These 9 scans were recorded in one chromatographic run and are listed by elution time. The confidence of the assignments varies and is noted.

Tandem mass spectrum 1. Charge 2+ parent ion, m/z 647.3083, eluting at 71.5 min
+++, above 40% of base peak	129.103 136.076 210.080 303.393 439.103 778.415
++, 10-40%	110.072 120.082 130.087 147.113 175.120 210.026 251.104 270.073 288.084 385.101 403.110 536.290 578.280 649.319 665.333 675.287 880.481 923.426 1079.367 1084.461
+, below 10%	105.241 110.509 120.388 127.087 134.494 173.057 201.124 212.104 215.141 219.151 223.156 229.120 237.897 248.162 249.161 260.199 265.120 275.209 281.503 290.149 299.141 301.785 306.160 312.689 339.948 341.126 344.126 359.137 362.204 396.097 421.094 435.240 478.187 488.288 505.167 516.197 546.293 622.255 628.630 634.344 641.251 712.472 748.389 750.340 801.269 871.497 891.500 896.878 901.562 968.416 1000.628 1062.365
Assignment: (+27.99)-GSDDILETC(+57.02)KK
Assignment confidence: 0.55
Competing matches: GS(+27.99)DDILETC(+57.02)KK (confidence 0.25)
Too few site-determining ions to place the modification firmly.
Identified fragments, taking the likeliest candidate: y1-H2O (129.103); y1-NH3 (130.087); y1 (147.113); b2 (173.057); b3-H2O (270.073); y2 (275.209); b3 (288.084); b4-H2O (385.101); b4 (403.110); y3 (435.240); b5 (516.197); y4 (536.290); y5 (665.333); y6 (778.415); y7 (891.500)

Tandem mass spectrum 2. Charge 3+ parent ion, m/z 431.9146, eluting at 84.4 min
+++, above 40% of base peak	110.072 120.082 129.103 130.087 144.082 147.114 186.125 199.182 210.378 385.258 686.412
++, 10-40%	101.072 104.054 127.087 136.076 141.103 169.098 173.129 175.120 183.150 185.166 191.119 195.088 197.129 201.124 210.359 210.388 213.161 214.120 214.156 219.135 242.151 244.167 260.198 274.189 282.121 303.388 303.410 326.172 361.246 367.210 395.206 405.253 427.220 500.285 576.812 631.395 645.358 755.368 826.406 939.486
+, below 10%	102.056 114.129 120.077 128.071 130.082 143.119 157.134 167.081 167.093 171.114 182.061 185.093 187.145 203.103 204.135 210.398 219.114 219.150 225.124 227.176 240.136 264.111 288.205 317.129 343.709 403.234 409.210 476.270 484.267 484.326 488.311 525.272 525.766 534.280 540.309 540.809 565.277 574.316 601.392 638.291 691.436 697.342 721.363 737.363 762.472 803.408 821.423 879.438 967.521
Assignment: NVLSGHPLDTIK
Assignment confidence: 0.99
Precursor error: +10.1 ppm
Matched intensity: 35%
Backbone bonds with an ion: 7 of 11
From protein: Congested-like trachea protein (colt, Q9VQG4)
Location: 29-40
Species: Drosophila melanogaster
Peptide ends: one end was not made by the enzyme
Identified fragments: Imm-H (110.072); y1-H2O (129.103); y1-NH3 (130.087); y1 (147.114); a2 (186.125); b2 (214.120); y2 (260.198); SGH-H2O internal (264.111); SGH internal (282.121); PLD internal (326.172); y6^2 (343.709); y3 (361.246); LSGH internal (395.206); y7-H2O^2 (403.234); PLDT internal (427.220); y4 (476.270); y9^2 (484.267); PLDTI internal (540.309); y10^2 (540.809); b11^2 (574.316); y6 (686.412); y9 (967.521)

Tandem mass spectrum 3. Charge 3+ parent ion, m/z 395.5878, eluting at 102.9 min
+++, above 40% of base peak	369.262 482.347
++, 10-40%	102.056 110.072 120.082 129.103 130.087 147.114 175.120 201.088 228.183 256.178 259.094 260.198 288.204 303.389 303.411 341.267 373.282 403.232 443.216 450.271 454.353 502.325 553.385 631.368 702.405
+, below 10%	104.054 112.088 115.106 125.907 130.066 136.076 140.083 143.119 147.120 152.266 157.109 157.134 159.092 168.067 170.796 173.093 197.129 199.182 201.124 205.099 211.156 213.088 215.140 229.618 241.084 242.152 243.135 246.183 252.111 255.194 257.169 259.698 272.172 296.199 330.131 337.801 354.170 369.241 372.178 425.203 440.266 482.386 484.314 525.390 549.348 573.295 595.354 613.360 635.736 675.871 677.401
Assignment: RVLLAEELIK with an M+1 precursor
Assignment confidence: 0.99
Matched intensity: 65%
Backbone bonds with an ion: 8 of 9
Identified fragments: Imm-E (102.056); Imm-R-NH3 (112.088); y1-H2O (129.103); y1-NH3 (130.087); y1 (147.114); AE-CO internal (173.093); AE internal (201.088); EL-CO internal (215.140); a2 (228.183); EE-H2O internal (241.084); EL internal (243.135); b2 (256.178); EE internal (259.094); y2 (260.198); AEE internal (330.131); a3 (341.267); EEL-H2O internal (354.170); b3 (369.262); EEL internal (372.178); y3 (373.282); LAEE internal (443.216); a4 (454.353); b4 (482.347); y4-H2O (484.314); y4 (502.325); a5 (525.390); b5 (553.385); y5-H2O (613.360); y5 (631.368); y6 (702.405)

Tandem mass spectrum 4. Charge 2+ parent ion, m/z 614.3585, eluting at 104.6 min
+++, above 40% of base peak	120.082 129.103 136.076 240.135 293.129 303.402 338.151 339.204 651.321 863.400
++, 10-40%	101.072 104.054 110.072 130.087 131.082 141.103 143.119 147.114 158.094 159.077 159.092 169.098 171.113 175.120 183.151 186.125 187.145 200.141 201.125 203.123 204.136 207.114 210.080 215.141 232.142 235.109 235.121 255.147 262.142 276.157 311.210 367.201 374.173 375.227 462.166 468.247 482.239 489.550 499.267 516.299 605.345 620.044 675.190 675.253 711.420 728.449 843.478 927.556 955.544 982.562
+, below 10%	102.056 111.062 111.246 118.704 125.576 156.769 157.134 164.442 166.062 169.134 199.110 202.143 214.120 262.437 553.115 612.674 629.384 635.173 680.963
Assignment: NIRDVIPFPR with an M+1 precursor
Assignment confidence: 0.99
Matched intensity: 21%
Backbone bonds with an ion: 6 of 9
From protein: asparagine--tRNA ligase (AsnRS-m, Q7JZR5)
Location: 444-453
Species: Drosophila melanogaster
Identified fragments: Imm-F (120.082); y1-NH3 (158.094); y1 (175.120); a2 (200.141); y2-NH3 (255.147); b4-NH3 (482.239); b4 (499.267); y4 (516.299); parent-NH3^2 (605.345); y5 (629.384); b6 (711.420); y6 (728.449); y7 (843.478); b8 (955.544); y8-NH3 (982.562)

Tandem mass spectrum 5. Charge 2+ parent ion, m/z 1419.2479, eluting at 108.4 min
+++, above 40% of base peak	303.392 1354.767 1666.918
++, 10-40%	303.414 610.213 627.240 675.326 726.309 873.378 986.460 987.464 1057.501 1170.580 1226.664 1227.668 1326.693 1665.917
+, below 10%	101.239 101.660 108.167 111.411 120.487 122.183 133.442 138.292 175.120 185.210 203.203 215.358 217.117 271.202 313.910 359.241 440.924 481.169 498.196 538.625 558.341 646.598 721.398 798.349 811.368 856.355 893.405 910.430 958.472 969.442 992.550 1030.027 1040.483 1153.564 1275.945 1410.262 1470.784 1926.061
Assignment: IAPGDNNEVFIPVDKPHGTIYAQLAR with an M+2 precursor
Assignment confidence: 0.90
Matched intensity: 53%
Backbone bonds with an ion: 11 of 25
Identified fragments: y1 (175.120); y3 (359.241); PGDNN internal (498.196); y5 (558.341); PGDNNE internal (627.240); y6 (721.398); b8 (811.368); b9-NH3 (893.405); b9 (910.430); y9 (992.550); b10-NH3 (1040.483); b10 (1057.501); b11-NH3 (1153.564); b11 (1170.580); y11 (1226.664); y11 13C (1227.668); y12 (1354.767); y15 (1665.917); y15 13C (1666.918); y17 (1926.061)

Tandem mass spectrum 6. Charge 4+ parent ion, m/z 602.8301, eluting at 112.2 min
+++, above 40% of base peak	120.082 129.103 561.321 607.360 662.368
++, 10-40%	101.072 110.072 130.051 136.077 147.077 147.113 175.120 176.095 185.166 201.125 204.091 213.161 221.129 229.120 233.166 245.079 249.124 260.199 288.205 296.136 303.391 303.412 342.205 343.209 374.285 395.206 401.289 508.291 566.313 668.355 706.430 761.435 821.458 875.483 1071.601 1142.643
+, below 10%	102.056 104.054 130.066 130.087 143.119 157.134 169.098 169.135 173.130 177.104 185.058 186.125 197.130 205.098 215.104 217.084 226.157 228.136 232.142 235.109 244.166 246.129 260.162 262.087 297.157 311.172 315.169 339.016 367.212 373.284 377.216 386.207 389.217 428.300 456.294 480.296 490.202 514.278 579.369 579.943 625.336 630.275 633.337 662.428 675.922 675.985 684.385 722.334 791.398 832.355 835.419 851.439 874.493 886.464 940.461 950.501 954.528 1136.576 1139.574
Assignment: TGHVLVVDEADKAPVNVTC(+57.02)ILR with an M+2 precursor
Assignment confidence: 0.99
Matched intensity: 52%
Backbone bonds with an ion: 17 of 21
Identified fragments: Imm-E (102.056); Imm-H (110.072); AP internal (169.098); PV-CO internal (169.135); VT-CO internal (173.130); y1 (175.120); VL-CO internal (185.166); PV internal (197.130); VT internal (201.125); VL internal (213.161); VD internal (215.104); DE-CO internal (217.084); DE internal (245.079); TC(+57.02) internal (262.087); y2 (288.205); b3 (296.136); PVN internal (311.172); ADK internal (315.169); a4 (367.212); ADKA internal (386.207); b4 (395.206); y3 (401.289); a5 (480.296); b5 (508.291); y4 (561.321); a6 (579.369); b6 (607.360); y5 (662.368); b13^2 (668.355); y12-H2O^2 (684.385); b7 (706.430); y6 (761.435); b8 (821.458); y7 (875.483); b9 (950.501); y9 (1071.601); b11 (1136.576); y10 (1142.643)

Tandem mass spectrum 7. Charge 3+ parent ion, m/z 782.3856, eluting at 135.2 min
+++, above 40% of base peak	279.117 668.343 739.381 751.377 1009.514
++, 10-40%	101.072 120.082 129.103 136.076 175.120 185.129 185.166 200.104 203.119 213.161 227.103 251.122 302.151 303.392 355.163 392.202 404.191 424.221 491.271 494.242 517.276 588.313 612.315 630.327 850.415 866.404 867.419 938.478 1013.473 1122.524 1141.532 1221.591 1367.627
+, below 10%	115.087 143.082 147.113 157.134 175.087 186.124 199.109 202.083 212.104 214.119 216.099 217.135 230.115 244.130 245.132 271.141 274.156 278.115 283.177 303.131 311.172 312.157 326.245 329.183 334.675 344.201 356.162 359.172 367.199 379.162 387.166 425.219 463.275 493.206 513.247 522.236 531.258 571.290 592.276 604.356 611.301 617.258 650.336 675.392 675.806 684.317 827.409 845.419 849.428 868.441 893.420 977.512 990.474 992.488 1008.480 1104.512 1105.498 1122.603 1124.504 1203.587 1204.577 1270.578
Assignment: FMLVLASNTPEQFDYAINDR with an M+1 precursor
Assignment confidence: 0.99
Matched intensity: 40%
Backbone bonds with an ion: 15 of 19
From protein: ATPase family AAA domain-containing protein 3A homolog (bor, Q9VEX6)
Location: 453-472
Species: Drosophila melanogaster
Identified fragments: Imm-Q (101.072); Imm-F (120.082); Imm-Y (136.076); y1 (175.120); a2 (251.122); b2 (279.117); SNT internal (303.131); LVL internal (326.245); MLV internal (344.201); PEQ internal (355.163); y3-NH3 (387.166); b3 (392.202); y3 (404.191); a4 (463.275); b4 (491.271); y4 (517.276); y5-NH3 (571.290); y5 (588.313); b5 (604.356); PEQFD internal (617.258); b6 (675.392); y11-NH3^2 (675.806); y11^2 (684.317); y6 (751.377); y7 (866.404); b9 (977.512); y8 (1013.473); y9-NH3 (1124.504); y9 (1141.532); y10 (1270.578); y11 (1367.627)

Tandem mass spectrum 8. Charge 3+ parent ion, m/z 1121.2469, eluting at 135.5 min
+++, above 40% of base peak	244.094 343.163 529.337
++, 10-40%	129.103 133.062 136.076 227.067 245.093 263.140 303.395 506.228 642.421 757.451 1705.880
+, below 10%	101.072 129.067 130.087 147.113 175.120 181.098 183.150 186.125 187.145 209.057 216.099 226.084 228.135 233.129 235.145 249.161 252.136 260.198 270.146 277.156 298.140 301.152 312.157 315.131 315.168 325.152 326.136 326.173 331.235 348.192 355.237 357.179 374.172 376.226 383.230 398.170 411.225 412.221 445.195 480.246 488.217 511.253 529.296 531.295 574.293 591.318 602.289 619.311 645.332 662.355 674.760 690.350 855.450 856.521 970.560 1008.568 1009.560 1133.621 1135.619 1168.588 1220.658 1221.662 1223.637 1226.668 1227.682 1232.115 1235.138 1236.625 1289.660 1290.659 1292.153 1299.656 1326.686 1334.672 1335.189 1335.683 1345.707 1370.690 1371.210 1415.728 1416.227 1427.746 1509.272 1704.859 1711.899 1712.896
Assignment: KADQSAVTASSGSGTSSPPAGQPPLKDSDYIVLK with an M+2 precursor
Assignment confidence: 0.55
Identified fragments: Imm-Q (101.072); y1-H2O (129.103); y1-NH3 (130.087); Imm-Y (136.076); y1 (147.113); y2 (260.198); b3-NH3 (298.140); b6^2 (301.152); b3 (315.168); b10^2 (480.246); y28-H2O^2 (1371.210); y29^2 (1415.728); y29^2 13C (1416.227)

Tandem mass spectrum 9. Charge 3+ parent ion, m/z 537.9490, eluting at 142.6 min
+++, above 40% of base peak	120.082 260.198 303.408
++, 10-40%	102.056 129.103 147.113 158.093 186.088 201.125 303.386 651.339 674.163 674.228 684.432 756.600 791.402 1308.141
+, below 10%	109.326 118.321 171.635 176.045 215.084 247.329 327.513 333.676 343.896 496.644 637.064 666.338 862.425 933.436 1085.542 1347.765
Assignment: NADIIIEAVFEDIK with a sodium ion in place of a proton (+21.982 Da) (unlocalised)
Assignment confidence: 0.90
From protein: Trifunctional enzyme subunit alpha, mitochondrial (Mtpalpha, Q9V397)
Location: 452-465
Species: Drosophila melanogaster
Identified fragments: Imm-E (102.056); Imm-F (120.082); y1-H2O (129.103); y1 (147.113); a2 (158.093); b2 (186.088); y2 (260.198); y5 (651.339); b7 (791.402); b8 (862.425); y9 (1085.542)

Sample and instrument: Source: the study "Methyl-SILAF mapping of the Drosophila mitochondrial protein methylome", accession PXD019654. The material is from Drosophila melanogaster. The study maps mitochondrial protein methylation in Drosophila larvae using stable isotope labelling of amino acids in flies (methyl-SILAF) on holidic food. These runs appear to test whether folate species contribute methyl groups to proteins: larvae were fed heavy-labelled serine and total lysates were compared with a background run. Digest: trypsin. Precursors were fragmented using HCD.